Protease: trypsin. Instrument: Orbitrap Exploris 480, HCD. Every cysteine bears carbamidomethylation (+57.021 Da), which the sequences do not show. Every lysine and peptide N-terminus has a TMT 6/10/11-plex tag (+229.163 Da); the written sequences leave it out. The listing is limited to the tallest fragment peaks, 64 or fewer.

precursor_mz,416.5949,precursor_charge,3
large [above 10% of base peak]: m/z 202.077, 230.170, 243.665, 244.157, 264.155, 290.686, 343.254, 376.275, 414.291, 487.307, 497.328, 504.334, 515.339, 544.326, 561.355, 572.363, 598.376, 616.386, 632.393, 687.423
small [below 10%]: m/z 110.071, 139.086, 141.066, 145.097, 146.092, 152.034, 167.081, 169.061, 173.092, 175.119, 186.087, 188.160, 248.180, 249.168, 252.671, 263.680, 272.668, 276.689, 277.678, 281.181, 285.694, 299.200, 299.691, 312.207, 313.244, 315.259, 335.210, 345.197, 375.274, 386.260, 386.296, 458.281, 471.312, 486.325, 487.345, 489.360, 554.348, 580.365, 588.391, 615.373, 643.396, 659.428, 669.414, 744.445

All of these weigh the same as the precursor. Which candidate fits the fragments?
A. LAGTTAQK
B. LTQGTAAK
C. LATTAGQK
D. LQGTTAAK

Option: C; peptide: LATTAGQK. Totals of matched b and y ions: 8 for A, 3 for B, 12 for C and 3 for D.

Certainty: 99%
Labelled peaks: {"145.097": "internal AT-CO", "173.092": "internal AT", "186.087": "internal GQ", "230.170": "tag ion", "244.157": "y2-NH3++", "252.671": "y2++", "272.668": "y3-NH3++", "281.181": "y3++", "315.259": "a1+", "343.254": "b1+", "376.275": "y1+", "386.296": "a2+", "414.291": "b2+", "486.325": "y2-H2O+", "487.307": "y2-NH3+", "487.345": "a3+", "497.328": "b3-H2O+", "504.334": "y2+", "515.339": "b3+", "544.326": "y3-NH3+", "561.355": "y3+", "588.391": "a4+", "598.376": "b4-H2O+", "616.386": "b4+", "632.393": "y4+", "659.428": "a5+", "669.414": "b5-H2O+", "687.423": "b5+", "744.445": "b6+"}